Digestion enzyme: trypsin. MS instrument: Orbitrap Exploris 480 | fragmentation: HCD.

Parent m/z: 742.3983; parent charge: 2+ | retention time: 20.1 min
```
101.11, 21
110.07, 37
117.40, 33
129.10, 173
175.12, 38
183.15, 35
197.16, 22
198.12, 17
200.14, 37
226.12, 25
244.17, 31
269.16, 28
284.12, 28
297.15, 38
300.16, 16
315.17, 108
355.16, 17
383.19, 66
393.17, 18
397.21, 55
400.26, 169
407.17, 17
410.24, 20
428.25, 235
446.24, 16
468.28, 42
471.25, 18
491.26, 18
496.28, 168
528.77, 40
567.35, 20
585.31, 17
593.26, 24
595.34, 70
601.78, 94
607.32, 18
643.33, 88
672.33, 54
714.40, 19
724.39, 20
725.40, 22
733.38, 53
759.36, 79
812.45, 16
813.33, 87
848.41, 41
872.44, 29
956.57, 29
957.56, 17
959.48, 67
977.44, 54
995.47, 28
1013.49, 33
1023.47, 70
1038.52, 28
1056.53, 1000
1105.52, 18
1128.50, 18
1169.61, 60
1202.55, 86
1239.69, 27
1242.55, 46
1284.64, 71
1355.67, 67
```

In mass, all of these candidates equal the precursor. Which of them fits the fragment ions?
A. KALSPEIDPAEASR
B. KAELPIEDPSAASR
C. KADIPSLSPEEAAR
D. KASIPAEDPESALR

Candidate C: KADIPSLSPEEAAR. Match counts for b and y ions: 5 for A, 5 for B, 16 for C and 6 for D.

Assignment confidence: 90%
Peak assignments:
- y(10), 1056.53
- b(4), 428.25
- a(4), 400.26
- b(3), 315.17
- y(7), 759.36
- y(12), 1284.64
- y(9), 959.48
- y(13), 1355.67
- y(11), 1169.61
- ADIP internal, 397.21
- y(6), 672.33
- y(10) 2+, 528.77
- y(1), 175.12
- b(3)-H2O, 297.15
- b(2), 200.14
- y(8), 872.44
- y(10)-H2O, 1038.52
- a(1), 101.11
- b(4)-H2O, 410.24
- y(11) 2+, 585.31
- b(8), 812.45
- y(4), 446.24
- ADI internal, 300.16